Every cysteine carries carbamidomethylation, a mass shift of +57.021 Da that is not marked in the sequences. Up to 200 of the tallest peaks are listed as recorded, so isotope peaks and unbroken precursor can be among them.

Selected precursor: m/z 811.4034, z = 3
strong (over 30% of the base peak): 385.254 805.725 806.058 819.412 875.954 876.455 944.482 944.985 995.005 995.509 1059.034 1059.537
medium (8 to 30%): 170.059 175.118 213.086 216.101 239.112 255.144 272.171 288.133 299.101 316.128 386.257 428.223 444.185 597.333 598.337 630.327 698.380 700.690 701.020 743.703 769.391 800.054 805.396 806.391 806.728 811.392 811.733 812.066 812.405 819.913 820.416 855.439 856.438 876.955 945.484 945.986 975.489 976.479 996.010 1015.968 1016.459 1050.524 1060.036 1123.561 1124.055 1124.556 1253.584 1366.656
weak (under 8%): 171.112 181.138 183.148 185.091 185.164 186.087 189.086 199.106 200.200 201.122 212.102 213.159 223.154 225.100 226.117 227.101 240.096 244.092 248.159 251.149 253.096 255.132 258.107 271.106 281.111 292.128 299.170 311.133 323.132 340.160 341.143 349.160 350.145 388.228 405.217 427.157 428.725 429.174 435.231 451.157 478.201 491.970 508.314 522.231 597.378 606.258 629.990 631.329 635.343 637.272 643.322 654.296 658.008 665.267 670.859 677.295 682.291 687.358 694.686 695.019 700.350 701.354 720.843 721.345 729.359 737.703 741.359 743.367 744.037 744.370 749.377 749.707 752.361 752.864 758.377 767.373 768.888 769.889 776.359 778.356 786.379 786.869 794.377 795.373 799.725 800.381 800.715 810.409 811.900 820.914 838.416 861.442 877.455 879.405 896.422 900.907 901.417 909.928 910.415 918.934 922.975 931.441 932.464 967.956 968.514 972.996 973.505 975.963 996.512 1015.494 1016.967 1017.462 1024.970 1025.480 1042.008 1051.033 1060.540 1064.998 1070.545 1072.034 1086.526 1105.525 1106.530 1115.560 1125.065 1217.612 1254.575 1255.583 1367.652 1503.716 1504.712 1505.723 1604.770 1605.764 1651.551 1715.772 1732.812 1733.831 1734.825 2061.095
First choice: WEQTHLTYRIENYTPDLPR
Probability correct: 0.99
Elemental formula: C110H162N30O33; Mass error: -1.5 ppm; Intensity explained: 64%; Backbone bonds with an ion: 16 of 18; Taxon: Homo sapiens; Residues the ladder does not order: I10-E11, P15-D16
Peak assignments: y1 at 175.118 | y2 at 272.171 | y3 at 385.254 | y5 at 597.333 | y5²⁺ at 299.170 | y6 at 698.380 | y7 at 861.442 | y8 at 975.489 | y10 at 1217.612 | y11²⁺ at 687.358 | y12²⁺ at 768.888 | y13²⁺ at 819.412 | y14²⁺ at 875.954 | y15²⁺ at 944.482 | y16²⁺ at 995.005 | y17²⁺ at 1059.034 | y18²⁺ at 1123.561 | y18³⁺ at 749.377 | b2 at 316.128 | b3 at 444.185 | b5 at 682.291 | b6 at 795.373 | b7 at 896.422 | b11²⁺ at 729.359 | b12²⁺ at 786.379 | y2-NH3 at 255.144 | y17-NH3²⁺ at 1050.524 | b3-NH3 at 427.157 | b5-NH3 at 665.267 | b11-NH3²⁺ at 720.843 | b14-NH3²⁺ at 909.928 | b16-NH3²⁺ at 1015.968 | a2 at 288.133 | a5 at 654.296 | prec-H2O³⁺ at 805.396 | prec-NH3³⁺ at 805.725 | int TP-CO at 171.112 | int PD-CO at 185.091 | int TP at 199.106 | int PD at 213.086 | int HL-CO at 223.154 | int TH at 239.112 | int EQ-H2O at 240.096 | int EN at 244.092 | int HL at 251.149 | int EQ at 258.107 | y3+i at 386.257 | y5+i at 598.337 | b11-NH3²⁺+i at 721.345 | y12²⁺+i at 769.391 | y12²⁺+2i at 769.889 | prec-NH3³⁺+i at 806.058 | prec-NH3³⁺+2i at 806.391 | prec-NH3³⁺+3i at 806.728 | y13²⁺+i at 819.913 | y13²⁺+2i at 820.416 | y13²⁺+3i at 820.914 | y14²⁺+i at 876.455 | y14²⁺+2i at 876.955 | y14²⁺+3i at 877.455 | y15²⁺+i at 944.985 | y15²⁺+2i at 945.484 | y15²⁺+3i at 945.986 | y16²⁺+i at 995.509 | y16²⁺+2i at 996.010 | y16²⁺+3i at 996.512 | y17-NH3²⁺+i at 1051.033 | y17²⁺+i at 1059.537 | y17²⁺+2i at 1060.036 | y17²⁺+3i at 1060.540 | y18²⁺+i at 1124.055 | y18²⁺+2i at 1124.556 | y18²⁺+3i at 1125.065

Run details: The sample analysed here came from Homo sapiens. Conditions of this sample: strain: MDA-MB-231; material: conditioned medium (secretome); method: SILAC, Q Exactive. The peptides come from proteins digested with trypsin. Fragmentation by HCD.